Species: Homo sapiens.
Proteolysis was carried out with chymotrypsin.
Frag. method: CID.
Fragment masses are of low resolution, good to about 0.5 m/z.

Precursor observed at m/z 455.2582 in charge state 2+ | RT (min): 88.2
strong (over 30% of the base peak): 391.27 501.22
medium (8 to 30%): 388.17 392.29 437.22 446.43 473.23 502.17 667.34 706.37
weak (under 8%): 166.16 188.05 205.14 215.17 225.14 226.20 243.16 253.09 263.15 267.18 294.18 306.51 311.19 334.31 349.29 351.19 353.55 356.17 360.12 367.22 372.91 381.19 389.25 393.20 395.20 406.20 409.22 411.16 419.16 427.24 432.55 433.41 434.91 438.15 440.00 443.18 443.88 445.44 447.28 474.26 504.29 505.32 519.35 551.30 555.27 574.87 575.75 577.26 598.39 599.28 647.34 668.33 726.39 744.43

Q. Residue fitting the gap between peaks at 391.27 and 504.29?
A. Gap: 113.02 | Match: leucine or isoleucine (L/I) | Residue mass: 113.08

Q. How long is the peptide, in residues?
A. Number of residues: 7.

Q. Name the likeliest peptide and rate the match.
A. ELYLPKF
Match confidence: confident

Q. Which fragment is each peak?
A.
y(1) 166.16
a(2) 215.17
b(2) 243.16
y(5)(2+) 334.31
b(3)-H2O 388.17
b(3)-H2O M+1 389.25
y(3) 391.27
y(3) M+1 392.29
precursor-H2O(2+) 446.43
b(4)-H2O 501.22
b(4)-H2O M+1 502.17
y(4) 504.29
y(4) M+1 505.32
y(5) 667.34
y(5) M+1 668.33
b(6)-H2O 726.39

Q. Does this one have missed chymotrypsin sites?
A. After L2 and Y3; 2 in total.

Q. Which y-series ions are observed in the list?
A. y1, y3, y4 and y5.